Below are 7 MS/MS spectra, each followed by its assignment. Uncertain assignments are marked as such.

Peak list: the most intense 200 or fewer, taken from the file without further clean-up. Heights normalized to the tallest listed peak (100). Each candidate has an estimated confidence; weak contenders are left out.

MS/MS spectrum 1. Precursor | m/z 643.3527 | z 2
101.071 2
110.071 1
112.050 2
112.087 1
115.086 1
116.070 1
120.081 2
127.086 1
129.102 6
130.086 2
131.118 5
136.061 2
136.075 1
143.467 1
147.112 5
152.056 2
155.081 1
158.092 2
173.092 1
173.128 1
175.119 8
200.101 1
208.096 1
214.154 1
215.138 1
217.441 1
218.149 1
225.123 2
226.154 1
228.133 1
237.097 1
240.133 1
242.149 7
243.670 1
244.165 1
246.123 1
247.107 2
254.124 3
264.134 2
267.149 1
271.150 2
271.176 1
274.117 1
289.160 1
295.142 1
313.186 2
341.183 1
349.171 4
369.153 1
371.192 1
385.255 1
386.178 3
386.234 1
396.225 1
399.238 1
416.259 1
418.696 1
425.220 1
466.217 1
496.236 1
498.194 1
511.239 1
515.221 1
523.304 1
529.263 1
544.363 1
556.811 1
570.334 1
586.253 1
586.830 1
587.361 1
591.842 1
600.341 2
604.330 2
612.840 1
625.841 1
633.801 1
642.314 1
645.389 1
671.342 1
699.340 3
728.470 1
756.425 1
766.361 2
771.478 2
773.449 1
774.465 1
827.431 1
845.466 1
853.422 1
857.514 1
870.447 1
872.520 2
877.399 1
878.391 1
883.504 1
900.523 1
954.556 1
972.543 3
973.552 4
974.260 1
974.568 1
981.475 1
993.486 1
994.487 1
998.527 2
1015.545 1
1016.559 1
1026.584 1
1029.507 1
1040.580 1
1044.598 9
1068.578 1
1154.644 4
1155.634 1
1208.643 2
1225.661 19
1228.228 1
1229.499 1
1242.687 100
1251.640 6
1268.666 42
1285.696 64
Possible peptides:
1. NRDEAIK(carb)QLR | 0.40
Measured neutral mass: 1284.691 Da
Peak annotations: 101.071 imm(Q), 112.087 imm(R-17), 158.092 y1-17, 175.119 y1, 254.124 b2-17, 271.150 b2, 271.176 y2-17, 369.153 b3-17, 386.178 b3, 399.238 y3-17, 416.259 y3, 498.194 b4-17, 515.221 b4, 570.334 y4-17, 586.253 b5, 587.361 y4, 671.342 a6, 699.340 b6, 771.478 y6, 853.422 b7-17, 870.447 b7, 883.504 y7-17, 900.523 y7, 981.475 b8-17, 998.527 y8-17, 1015.545 y8, 1285.696 precursor

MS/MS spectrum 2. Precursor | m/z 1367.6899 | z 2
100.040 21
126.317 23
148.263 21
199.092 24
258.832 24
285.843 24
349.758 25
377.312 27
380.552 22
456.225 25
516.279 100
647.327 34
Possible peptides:
1. TNQLEAINAALLGEDC(cam)FILMPTGGGK isolated at M+1 | 0.60
Measured neutral mass: 2733.365 Da (M+1 peak)
Peak annotations: 516.279 y6, 647.327 y7

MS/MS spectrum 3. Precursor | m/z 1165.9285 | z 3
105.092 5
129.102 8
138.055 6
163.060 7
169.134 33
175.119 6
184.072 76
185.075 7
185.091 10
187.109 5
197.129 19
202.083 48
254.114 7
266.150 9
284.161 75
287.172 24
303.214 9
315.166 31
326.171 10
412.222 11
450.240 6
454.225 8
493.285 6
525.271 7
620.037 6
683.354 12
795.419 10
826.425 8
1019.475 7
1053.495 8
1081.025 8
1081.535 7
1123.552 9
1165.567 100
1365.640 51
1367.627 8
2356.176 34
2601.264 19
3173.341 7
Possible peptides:
1. (carb)-SALPVSPSISSAPVPVEIENLPQSPGTDQHDRK | 0.40
Measured neutral mass: 3494.764 Da
Peak annotations: 129.102 y1-18, 169.134 PV-28 internal, 184.072 b2-18, 185.075 b2-18 iso1, 185.091 SP internal, 187.109 VS internal, 197.129 PV internal, 202.083 b2, 266.150 PVS-18 internal, 284.161 PVS internal, 287.172 a3, 303.214 y2, 315.166 b3, 326.171 PVE internal, 412.222 b4, 454.225 ENLP internal, 493.285 b5-18, 683.354 y5, 1053.495 y9, 1365.640 y12, 2356.176 y21, 2601.264 y24

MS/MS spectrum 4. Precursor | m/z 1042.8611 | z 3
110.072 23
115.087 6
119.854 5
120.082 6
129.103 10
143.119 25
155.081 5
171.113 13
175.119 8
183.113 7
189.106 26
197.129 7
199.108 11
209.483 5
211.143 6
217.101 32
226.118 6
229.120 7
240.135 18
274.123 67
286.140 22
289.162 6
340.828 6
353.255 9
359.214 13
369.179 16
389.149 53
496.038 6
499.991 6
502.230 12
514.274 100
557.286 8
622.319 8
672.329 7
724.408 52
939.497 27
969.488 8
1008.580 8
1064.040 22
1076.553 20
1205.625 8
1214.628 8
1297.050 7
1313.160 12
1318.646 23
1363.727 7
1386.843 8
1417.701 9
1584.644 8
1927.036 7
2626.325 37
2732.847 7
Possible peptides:
1. ICGLDPTSTLGIYFEVVNQHNTPIPQGGR | 0.90
Elemental formula: C138H216N38O43S; Precursor error: +0.3 ppm; Intensity explained: 69%; Cleavages seen: 11 of 28; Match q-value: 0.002; Measured neutral mass: 3125.561 Da
Peak annotations: 110.072 imm(H), 120.082 imm(F), 143.119 GL-28 internal, 171.113 GL internal, 175.119 y1, 189.106 a2, 199.108 PT internal, 211.143 PI internal, 217.101 b2, 226.118 PQ internal, 229.120 LD internal, 274.123 b3, 286.140 GLD internal, 289.162 y3, 389.149 CGLD internal, 502.230 b5, 514.274 y5, 724.408 y7, 939.497 y9, 969.488 y17-18(2+), 1076.553 y10, 1205.625 y22-17(2+), 1313.160 y24(2+), 1318.646 y12, 1417.701 y13

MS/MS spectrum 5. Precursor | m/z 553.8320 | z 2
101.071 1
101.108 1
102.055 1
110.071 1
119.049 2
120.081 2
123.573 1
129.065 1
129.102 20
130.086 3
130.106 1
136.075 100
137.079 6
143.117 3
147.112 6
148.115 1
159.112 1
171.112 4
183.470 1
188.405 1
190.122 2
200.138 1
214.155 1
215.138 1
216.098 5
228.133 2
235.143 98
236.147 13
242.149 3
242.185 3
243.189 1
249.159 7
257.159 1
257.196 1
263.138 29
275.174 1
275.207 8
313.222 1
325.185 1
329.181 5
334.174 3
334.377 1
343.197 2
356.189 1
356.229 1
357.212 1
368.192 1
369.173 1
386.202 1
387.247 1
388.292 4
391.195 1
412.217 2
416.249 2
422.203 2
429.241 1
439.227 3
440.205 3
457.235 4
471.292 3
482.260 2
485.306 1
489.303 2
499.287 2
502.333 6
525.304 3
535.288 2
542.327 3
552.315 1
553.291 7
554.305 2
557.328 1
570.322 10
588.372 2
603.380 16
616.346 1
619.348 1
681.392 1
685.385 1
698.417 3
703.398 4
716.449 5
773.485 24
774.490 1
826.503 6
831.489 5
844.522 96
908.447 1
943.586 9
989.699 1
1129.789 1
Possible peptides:
1. YVAGITNLKK | 0.99
Elemental formula: C51H87N13O14; Precursor error: -0.1 ppm; Intensity explained: 82%; Cleavages seen: 9 of 9; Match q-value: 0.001; Measured neutral mass: 1105.649 Da; Specificity: one end was not made by the enzyme
Peak annotations: 101.071 AG-28 internal, 101.108 imm(K), 129.065 AG internal, 129.102 y1-18, 130.086 y1-17, 130.106 y1-18 iso1, 136.075 imm(Y), 137.079 imm(Y) iso1, 143.117 VA-28 internal, 147.112 y1, 148.115 y1 iso1, 171.112 VA internal, 200.138 NL-28 internal, 215.138 IT internal, 216.098 TN internal, 228.133 NL internal, 235.143 a2, 236.147 a2 iso1, 242.149 AGI internal, 242.185 LK internal, 243.189 LK internal iso1, 257.196 y2-18, 263.138 b2, 275.207 y2, 329.181 ITN internal, 334.174 b3, 343.197 AGIT internal, 356.229 NLK internal, 386.202 GITN internal, 387.247 y7(2+), 388.292 y3, 391.195 b4, 485.306 y4-17, 502.333 y4, 603.380 y5, 773.485 y7, 774.490 y7 iso1, 844.522 y8, 943.586 y9

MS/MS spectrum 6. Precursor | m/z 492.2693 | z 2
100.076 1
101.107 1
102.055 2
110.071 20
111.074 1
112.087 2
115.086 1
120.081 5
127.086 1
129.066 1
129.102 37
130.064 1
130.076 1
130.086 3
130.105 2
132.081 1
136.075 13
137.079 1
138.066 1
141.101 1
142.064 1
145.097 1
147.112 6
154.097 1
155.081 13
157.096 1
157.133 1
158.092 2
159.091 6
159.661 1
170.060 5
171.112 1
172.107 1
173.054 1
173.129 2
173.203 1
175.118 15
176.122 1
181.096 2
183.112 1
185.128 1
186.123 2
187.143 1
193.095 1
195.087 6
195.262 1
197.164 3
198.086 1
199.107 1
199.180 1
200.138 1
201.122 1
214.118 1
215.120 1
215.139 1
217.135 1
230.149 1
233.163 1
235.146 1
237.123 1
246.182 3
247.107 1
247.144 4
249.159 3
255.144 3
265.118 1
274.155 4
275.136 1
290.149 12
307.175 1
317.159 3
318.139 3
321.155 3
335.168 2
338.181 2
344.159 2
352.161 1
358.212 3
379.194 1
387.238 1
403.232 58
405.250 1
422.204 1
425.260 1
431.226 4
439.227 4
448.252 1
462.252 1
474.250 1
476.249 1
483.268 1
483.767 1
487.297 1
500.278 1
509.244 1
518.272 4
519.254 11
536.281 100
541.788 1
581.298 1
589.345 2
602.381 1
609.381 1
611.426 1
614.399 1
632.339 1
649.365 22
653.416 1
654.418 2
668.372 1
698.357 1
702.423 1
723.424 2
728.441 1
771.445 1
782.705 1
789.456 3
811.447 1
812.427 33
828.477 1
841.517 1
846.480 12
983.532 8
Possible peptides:
1. (carb)-KYLPTYR | 0.90
Elemental formula: C46H70N12O12; Precursor error: +0.4 ppm; Intensity explained: 47%; Cleavages seen: 6 of 6; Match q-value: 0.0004; Measured neutral mass: 982.524 Da
Peak annotations: 101.107 imm(K), 112.087 imm(R-17), 136.075 imm(Y), 137.079 imm(Y) iso1, 158.092 y1-17, 171.112 PT-28 internal, 172.107 b1, 175.118 y1, 176.122 y1 iso1, 181.096 PT-18 internal, 199.107 PT internal, 237.123 TY-28 internal, 247.107 TY-18 internal, 265.118 TY internal, 307.175 a2, 317.159 b2-18, 321.155 y2-17, 335.168 b2, 338.181 y2, 422.204 y3-17, 431.226 b3-17, 439.227 y3, 448.252 b3, 518.272 y4-18, 519.254 y4-17, 536.281 y4, 632.339 y5-17, 649.365 y5, 812.427 y6, 983.532 precursor

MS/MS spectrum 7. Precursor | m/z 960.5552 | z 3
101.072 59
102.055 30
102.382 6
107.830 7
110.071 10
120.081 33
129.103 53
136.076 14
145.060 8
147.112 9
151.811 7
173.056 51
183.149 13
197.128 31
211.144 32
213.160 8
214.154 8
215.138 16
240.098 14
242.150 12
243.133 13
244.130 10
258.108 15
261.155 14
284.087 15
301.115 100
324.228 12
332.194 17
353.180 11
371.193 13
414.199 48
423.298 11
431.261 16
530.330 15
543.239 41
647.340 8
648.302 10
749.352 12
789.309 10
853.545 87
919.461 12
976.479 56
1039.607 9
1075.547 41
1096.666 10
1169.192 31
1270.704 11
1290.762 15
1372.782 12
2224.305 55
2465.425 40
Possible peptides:
1. (carb)-EQLELFQNIRPLFINKPLIVVANK | 0.40
Measured neutral mass: 2878.644 Da
Peak annotations: 101.072 imm(Q), 102.055 imm(E), 120.081 imm(F), 129.103 y1-18, 145.060 a1, 147.112 y1, 173.056 b1, 183.149 PL-28 internal, 211.144 PL internal, 213.160 IV internal, 214.154 QL-28 internal, 215.138 LE-28 internal, 242.150 QL internal, 243.133 LE internal, 244.130 y2-17, 261.155 y2, 284.087 b2-17, 301.115 b2, 324.228 PLI internal, 332.194 y3, 353.180 QLE-18 internal, 371.193 QLE internal, 414.199 b3, 423.298 PLIV internal, 431.261 y4, 530.330 y5, 543.239 b4, 853.545 y8, 2224.305 y19

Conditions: Organism(s): Homo sapiens. Proteolysis: trypsin. The peptides were measured on Q Exactive. Fragment peaks have been charge-reduced to 1+ wherever their charge could be determined.